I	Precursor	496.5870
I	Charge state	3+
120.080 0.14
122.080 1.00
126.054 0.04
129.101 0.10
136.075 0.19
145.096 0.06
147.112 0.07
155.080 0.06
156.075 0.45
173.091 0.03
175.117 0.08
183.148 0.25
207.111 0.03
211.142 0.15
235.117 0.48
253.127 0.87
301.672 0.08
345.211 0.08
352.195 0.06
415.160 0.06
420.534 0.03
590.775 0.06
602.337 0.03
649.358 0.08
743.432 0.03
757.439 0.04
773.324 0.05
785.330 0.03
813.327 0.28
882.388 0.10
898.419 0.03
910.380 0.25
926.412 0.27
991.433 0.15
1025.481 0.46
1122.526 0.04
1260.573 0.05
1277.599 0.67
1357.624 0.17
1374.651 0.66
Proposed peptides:
1) IPPGMEFNHIVPH | very strong, 99%
Modifications: none | Molecular formula: C69H102N18O17S | Matched intensity: 55% | Protein's organism: Arabidopsis thaliana | Observed mass: 1486.739 Da | Termini: one end was not made by the enzyme | Order taken from the database: G4-N8, H9-I10
Fragment ions: 156.075: y1+, 253.127: y2+, 352.195: y3+, 602.337: y5+, 301.672: y5++, 590.775: y10++, 1277.599: y11+, 1374.651: y12+, 211.142: b2+, 235.117: y2-H2O+, 1260.573: y11-NH3+, 1357.624: y12-NH3+, 183.148: a2+, 155.080: PG internal, 415.160: PGME internal, 120.080: imm(F)

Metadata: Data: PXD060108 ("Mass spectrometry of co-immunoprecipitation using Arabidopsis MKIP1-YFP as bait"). The sample was prepared from Arabidopsis thaliana. Experimental condition: strain: Col-0; extract: anti-YFP co-immunoprecipitate. Proteolysis: trypsin. The mass spectrometer was Q Exactive. Fragment m/z values are singly charged equivalents where a charge could be assigned, and as recorded otherwise.